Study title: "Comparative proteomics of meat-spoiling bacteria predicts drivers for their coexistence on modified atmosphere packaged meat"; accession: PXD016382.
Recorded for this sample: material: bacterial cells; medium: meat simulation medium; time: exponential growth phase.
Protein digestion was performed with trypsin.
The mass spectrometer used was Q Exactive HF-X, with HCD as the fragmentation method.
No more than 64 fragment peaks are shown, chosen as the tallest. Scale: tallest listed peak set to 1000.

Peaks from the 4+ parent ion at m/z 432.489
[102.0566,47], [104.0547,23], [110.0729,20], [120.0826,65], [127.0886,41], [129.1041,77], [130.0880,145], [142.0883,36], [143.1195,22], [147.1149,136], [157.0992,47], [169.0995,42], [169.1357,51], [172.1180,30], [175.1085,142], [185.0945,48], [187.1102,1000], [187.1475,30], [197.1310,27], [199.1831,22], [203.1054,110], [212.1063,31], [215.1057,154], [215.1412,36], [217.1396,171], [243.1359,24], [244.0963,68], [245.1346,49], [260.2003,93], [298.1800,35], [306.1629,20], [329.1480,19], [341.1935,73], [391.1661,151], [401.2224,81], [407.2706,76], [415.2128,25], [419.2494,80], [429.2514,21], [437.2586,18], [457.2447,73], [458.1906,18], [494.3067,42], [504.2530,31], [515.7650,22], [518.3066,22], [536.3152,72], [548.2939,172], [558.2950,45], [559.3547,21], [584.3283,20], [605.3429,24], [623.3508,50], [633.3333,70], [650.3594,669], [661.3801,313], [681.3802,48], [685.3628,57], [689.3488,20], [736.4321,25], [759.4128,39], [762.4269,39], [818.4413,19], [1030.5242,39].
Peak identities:
- 217.1396: a2
- 341.1935: y5 2+
- 457.2447: y11 3+
- 120.0826: imm F
- 685.3628: y11 2+
- 245.1346: b2
- 681.3802: y5
- 1030.5242: y8
- 104.0547: imm M
- 515.7650: y8 2+
- 110.0729: imm H
- 584.3283: y4
- 818.4413: y6
- 437.2586: y3
Proposed peptide: IMIPNKPDHPFVYR
Chance of being right: 90%
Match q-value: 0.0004; Precursor neutral mass: 1725.927 Da; Order taken from the database: I1-M2, P4-K6, P7-D8, V12-R14
Likely interfering peptide: KTQAEIESFIK (3+, m/z 431.91): y1 147.1149, y2 260.2003, y3 407.2706, b4 429.2514, y4 494.3067, b5 558.2950, y5 623.3508, y6 736.4321